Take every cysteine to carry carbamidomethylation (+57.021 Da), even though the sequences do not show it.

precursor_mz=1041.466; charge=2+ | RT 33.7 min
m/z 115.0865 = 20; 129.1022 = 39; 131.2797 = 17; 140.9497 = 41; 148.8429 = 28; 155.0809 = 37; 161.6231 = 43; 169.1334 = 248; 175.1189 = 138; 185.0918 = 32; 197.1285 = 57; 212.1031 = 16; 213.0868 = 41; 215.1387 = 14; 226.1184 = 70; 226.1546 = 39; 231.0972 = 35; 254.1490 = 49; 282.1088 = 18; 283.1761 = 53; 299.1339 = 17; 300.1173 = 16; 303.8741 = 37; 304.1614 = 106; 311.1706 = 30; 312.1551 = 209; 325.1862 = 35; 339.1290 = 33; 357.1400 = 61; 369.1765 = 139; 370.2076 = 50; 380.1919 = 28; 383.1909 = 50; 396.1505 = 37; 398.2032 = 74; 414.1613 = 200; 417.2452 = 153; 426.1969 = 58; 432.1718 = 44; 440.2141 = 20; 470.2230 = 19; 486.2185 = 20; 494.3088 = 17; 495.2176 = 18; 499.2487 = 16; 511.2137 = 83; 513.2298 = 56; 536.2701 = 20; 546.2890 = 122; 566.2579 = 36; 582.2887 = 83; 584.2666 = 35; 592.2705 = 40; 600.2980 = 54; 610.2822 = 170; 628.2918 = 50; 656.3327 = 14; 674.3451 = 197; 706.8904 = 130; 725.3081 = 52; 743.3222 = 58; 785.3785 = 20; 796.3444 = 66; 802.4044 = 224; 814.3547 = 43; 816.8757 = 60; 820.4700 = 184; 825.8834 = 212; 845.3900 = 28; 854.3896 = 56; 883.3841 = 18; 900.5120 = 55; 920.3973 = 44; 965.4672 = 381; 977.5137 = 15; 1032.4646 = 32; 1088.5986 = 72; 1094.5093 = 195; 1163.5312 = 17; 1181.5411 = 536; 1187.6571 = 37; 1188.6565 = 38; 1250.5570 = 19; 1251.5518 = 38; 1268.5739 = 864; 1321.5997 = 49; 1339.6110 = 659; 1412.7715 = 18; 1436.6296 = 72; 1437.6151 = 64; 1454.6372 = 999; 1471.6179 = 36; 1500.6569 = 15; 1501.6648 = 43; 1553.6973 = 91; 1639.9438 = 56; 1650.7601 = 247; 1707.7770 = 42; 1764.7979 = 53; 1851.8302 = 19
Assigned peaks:
mz,ion
1454.6372,y12
1268.5739,y10
1339.6110,y11
1181.5411,y9
965.4672,y7
169.1334,PV-CO internal
1650.7601,y14
802.4044,y6
825.8834,y14++
312.1551,PVD internal
414.1613,b5-H2O
674.3451,y5
1094.5093,y8
610.2822,b7-H2O
417.2452,y3
369.1765,GPVD internal
175.1189,y1
546.2890,y4
304.1614,y2
1553.6973,y13
511.2137,b6-H2O
1436.6296,y12-H2O
796.3444,b9-H2O
1437.6151,y12-NH3
357.1400,b4-H2O
816.8757,y14-H2O++
743.3222,b8
197.1285,PV internal
854.3896,y15++
600.2980,a7
1764.7979,y16
725.3081,b8-H2O
628.2918,b7
383.1909,PVDA internal
254.1490,GPV internal
1321.5997,y11-H2O
432.1718,b5
814.3547,b9
1707.7770,y15
213.0868,b2-H2O
1251.5518,y10-NH3
155.0809,GP internal
231.0972,b2
1032.4646,prec-H2O++
311.1706,GGPV internal
845.3900,y15-H2O++
785.3785,y6-NH3
1851.8302,y17
470.2230,PVDAS internal
1250.5570,y10-H2O
883.3841,b10-H2O
299.1339,SGGP internal
1163.5312,y9-H2O
499.2487,QQEL internal
300.1173,b3-H2O
212.1031,GGP internal
656.3327,y5-H2O
Leading candidate: Q(+0.98)TSGGPVDASSEYQQELER (confidence 0.99)
Modifications: deamidation on Q1
Calculated mass: 2080.9185 Da
Explained intensity: 80%
Cleavages seen: 17 of 18
Source protein: ATP synthase peripheral stalk subunit F6, mitochondrial (ATP5PF, P18859)
Precursor neutral mass: 2080.917 Da
Residues whose order the peaks leave open: Q1-T2

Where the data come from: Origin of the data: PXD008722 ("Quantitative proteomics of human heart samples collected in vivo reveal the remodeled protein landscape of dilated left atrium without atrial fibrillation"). In terms of species, the sample is from Homo sapiens. Recorded for this sample: material: right atrium biopsy; clinical group: mitral valve regurgitation; fraction: 7. Digestion enzyme: trypsin. Note that the data were acquired on Q Exactive with HCD fragmentation.